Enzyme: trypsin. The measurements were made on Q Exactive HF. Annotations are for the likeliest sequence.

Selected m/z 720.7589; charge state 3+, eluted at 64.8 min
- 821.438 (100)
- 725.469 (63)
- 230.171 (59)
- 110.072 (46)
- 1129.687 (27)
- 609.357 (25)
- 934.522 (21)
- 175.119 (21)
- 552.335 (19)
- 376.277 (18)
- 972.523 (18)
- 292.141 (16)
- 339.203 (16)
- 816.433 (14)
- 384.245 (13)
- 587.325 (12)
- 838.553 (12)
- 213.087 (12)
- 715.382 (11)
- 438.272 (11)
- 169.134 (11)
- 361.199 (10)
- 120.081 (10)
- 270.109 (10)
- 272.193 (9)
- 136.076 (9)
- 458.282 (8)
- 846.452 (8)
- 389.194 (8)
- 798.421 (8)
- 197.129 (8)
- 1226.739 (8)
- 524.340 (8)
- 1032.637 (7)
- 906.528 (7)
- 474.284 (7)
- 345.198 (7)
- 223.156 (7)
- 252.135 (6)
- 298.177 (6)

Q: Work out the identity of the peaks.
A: y1 = 175.119, y6 = 725.469, y7 = 838.553, y9 = 1032.637, y10 = 1129.687, y11 = 1226.739, b2 = 384.245, b4 = 552.335, b5 = 609.357, b7 = 821.438, b8 = 934.522, a4 = 524.340, a8 = 906.528, internal PD = 213.087, internal PPG = 252.135, internal GPD = 270.109, internal PGH = 292.141, internal PIQ = 339.203, internal PPGH = 389.194, internal PIQV = 438.272, imm. H = 110.072, cleaved tag = 230.171

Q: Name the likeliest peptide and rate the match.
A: (tmt)-PGPAGPDLPPGHIPIQVIR
Conf.: 99%
Not ruled out: none

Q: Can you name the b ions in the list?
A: b2, b4, b5, b7 and b8.

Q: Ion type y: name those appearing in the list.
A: y1, y6, y7, y9, y10 and y11.

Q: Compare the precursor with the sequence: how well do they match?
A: The expected m/z is 720.7545, making the error +6.0 ppm.

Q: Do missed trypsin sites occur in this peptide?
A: Missed sites: 0.